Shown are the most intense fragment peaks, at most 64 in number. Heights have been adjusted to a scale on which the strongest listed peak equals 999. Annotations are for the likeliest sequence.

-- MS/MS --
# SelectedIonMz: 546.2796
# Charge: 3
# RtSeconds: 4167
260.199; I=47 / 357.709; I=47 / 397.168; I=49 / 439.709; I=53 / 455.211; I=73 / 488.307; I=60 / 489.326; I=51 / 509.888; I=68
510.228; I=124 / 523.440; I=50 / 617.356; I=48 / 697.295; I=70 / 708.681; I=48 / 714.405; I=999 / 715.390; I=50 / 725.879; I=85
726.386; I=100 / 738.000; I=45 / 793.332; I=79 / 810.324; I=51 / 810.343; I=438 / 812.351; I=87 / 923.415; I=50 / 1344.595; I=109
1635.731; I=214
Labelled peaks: 260.20 is y2 +IK; 488.31 is y4 +LD; 617.36 is y5 +E; 714.41 is y6 +P; 357.71 is y6(2+); 725.88 is y12(2+); 810.34 is b7; 923.42 is b8 +I; 793.33 is b7-NH3; 397.17 is b7-NH3(2+); 455.21 is int. PELD; 726.39 is y12(2+) 13C
Best candidate: DASKMYNIPELDIK, good, 90%
Chemical formula: C72H117N17O24S
Matched intensity: 67%
Source protein: Internal (Core) protein (A0A6M4B765)
Position in protein: 493-506
Measured neutral mass: 1635.817 Da
Order taken from the database: D1-A2, S3-N7, L11-D12, I13-K14

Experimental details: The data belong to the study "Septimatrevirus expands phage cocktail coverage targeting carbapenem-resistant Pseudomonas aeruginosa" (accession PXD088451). Proteins extracted in SDT buffer at 95°C, FASP digestion with trypsin, peptides extracted with formic acid/acetonitrile into PEG-preloaded vials; nanoLC (RSLC, 2-column, 108 min) DDA on timsTOF HT. Protease: trypsin. The data come from timsTOF HT.